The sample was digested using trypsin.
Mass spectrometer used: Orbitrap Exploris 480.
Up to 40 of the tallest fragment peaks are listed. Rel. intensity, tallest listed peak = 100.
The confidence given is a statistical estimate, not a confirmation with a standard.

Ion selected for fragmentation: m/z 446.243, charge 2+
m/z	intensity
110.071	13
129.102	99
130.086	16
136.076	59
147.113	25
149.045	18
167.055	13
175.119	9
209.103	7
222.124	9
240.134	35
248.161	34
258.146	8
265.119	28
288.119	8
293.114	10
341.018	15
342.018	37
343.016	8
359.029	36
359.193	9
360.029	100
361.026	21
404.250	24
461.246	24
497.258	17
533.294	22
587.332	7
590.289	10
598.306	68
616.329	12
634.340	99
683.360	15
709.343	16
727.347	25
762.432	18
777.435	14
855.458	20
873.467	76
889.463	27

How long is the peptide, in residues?
Length: 8 residues.

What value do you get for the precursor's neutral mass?
The neutral mass is 890.471 Da, from (m/z − 1.00728) × 2.

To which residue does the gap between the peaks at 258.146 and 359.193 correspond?
The residue mass of threonine (T) is 101.048, which matches the gap of 101.047.

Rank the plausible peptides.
{"EKTEGVTK": "99%"}

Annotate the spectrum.
y1-18: 129.102
y1-17: 130.086
y1: 147.113
b2-18: 240.134
y2: 248.161
b2: 258.146
int(TEG): 288.119
b3: 359.193
y4: 404.250
y5: 533.294
y6-18: 616.329
y6: 634.340
y7: 762.432

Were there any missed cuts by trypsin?
n = 1; after K2.

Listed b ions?
b2 and b3.

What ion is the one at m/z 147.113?
Assignment for m/z 147.113: y1, i.e. the last residue (K), charge 1+.

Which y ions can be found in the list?
y1, y2, y4, y5, y6 and y7.